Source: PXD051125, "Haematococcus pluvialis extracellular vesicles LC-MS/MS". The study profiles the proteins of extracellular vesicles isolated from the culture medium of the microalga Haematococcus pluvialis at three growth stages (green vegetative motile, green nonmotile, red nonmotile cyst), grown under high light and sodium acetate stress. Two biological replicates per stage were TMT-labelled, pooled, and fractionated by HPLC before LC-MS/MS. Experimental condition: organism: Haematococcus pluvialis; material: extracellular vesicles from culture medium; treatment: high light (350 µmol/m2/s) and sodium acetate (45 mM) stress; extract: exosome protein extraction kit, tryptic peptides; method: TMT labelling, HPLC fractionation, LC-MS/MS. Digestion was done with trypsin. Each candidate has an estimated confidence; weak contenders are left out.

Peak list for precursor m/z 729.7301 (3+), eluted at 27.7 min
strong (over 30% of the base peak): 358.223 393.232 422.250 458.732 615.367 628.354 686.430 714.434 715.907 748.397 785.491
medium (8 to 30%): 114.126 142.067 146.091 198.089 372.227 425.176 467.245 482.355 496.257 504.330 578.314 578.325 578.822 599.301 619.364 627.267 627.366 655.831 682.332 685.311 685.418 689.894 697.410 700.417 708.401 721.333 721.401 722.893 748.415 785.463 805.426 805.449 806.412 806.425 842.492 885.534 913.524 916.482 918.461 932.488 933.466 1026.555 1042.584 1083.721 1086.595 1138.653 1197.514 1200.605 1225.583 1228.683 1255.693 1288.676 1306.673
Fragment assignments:
| m/z | ion |
|---|---|
| 714.434 | b_5 |
| 615.367 | b_4 |
| 748.397 | y_4 |
| 458.732 | y_6-17^2 |
| 697.410 | b_5-17 |
| 504.330 | y_2 |
| 619.364 | y_3 |
| 806.412 | y_14-18^2 |
| 467.245 | y_6^2 |
| 842.492 | b_7 |
| 785.463 | b_6 |
| 913.524 | b_8 |
| 933.466 | y_6 |
| 806.425 | y_5 iso1 |
| 805.426 | y_5 |
| 885.534 | a_8 |
Sequence: [+229.1629]-NLTGVAGAQNVQGEDQK[+229.1629] (confident)
Precursor mass error: -0.6 ppm
Share of listed intensity explained: 31%
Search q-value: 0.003
Peptide ends: one end was not made by the enzyme